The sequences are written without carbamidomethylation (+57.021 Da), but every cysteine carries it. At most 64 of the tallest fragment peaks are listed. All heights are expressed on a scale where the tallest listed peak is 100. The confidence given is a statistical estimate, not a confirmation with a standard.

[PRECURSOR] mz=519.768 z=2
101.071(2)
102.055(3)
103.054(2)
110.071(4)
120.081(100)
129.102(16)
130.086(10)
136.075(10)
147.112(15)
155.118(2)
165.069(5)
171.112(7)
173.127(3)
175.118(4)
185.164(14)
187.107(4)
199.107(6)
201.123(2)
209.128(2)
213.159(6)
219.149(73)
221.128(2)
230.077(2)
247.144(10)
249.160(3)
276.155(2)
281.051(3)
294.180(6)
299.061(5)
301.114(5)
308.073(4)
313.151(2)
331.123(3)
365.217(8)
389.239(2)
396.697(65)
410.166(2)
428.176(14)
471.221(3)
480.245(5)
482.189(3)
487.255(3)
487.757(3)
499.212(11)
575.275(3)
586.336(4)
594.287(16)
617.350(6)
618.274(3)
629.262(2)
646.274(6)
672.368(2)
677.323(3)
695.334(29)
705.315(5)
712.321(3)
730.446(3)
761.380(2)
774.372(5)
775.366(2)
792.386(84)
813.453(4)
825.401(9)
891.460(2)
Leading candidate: FVPTNDAFK 0.99
Mods: none
Bond coverage: 8 of 8
Organism: Homo sapiens
Neutral mass: 1037.521 Da
Residues the ladder does not order: none
Assigned peaks: 120.081: imm(F) | 129.102: y1-H2O | 130.086: y1-NH3 | 147.112: y1 | 171.112: internal PT-CO | 199.107: internal PT | 219.149: a2 | 230.077: internal ND | 247.144: b2 | 294.180: y2 | 301.114: internal NDA | 313.151: internal PTN | 331.123: internal TND | 365.217: y3 | 396.697: y7++ | 428.176: internal PTND | 480.245: y4 | 499.212: internal PTNDA | 594.287: y5 | 677.323: y6-H2O | 695.334: y6 | 774.372: y7-H2O | 775.366: y7-NH3 | 792.386: y7 | 891.460: y8

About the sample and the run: Material from Homo sapiens was analysed. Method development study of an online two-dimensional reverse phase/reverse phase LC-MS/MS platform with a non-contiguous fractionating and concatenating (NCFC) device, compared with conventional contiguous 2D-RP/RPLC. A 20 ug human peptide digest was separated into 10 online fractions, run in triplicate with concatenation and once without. Conditions of this sample: fraction: 08. Fragmentation was done with HCD.